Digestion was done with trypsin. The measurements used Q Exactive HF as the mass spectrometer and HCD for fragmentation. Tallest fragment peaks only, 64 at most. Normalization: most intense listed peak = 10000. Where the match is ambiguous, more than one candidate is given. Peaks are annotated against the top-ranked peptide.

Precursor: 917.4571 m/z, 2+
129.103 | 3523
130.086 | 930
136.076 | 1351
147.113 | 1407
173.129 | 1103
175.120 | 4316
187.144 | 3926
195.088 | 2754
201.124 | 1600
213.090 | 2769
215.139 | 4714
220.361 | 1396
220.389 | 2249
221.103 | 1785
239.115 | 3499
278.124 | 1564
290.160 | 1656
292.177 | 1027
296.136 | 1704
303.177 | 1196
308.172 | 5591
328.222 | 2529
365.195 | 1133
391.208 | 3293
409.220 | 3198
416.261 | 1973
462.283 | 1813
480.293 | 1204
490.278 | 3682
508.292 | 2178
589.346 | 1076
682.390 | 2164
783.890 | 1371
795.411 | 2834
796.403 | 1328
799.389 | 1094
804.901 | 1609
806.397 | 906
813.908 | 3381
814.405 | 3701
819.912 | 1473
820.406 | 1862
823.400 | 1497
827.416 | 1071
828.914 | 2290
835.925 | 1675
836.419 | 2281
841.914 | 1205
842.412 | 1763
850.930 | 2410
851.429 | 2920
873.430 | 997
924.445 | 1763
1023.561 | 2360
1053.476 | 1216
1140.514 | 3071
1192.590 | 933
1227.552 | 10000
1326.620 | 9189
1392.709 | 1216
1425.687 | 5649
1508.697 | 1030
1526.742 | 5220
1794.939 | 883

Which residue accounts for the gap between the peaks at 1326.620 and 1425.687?
A difference of 99.067 is observed; it matches valine (V), residue mass 99.068.

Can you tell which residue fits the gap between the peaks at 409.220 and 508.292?
Taking the difference yields 99.072, in agreement with valine (V), residue mass 99.068.

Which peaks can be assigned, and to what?
175.120 [y1]; 303.177 [y2]; 416.261 [y3]; 795.411 [y6]; 924.445 [y7]; 1053.476 [y8]; 1140.514 [y9]; 1227.552 [y10]; 1326.620 [y11]; 1425.687 [y12]; 1526.742 [y13]; 308.172 [b3]; 409.220 [b4]; 508.292 [b5]; 391.208 [b8++]; 823.400 [y14-H2O++]; 290.160 [b3-H2O]; 490.278 [b5-H2O]; 589.346 [b6-H2O]; 480.293 [a5]; 173.129 [int. TV-CO]; 195.088 [int. GH]; 201.124 [int. TV]; 221.103 [int. HT-H2O]; 239.115 [int. HT]; 278.124 [int. GHT-H2O]; 296.136 [int. GHT]; 136.076 [immonium Y]

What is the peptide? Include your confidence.
LGHTVVSSEEYSELQR (very strong)

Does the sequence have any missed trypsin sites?
None present.

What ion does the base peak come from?
The signal at m/z 1227.552 is annotated y10: the last 10 residues (SSEEYSELQR), charge 1+.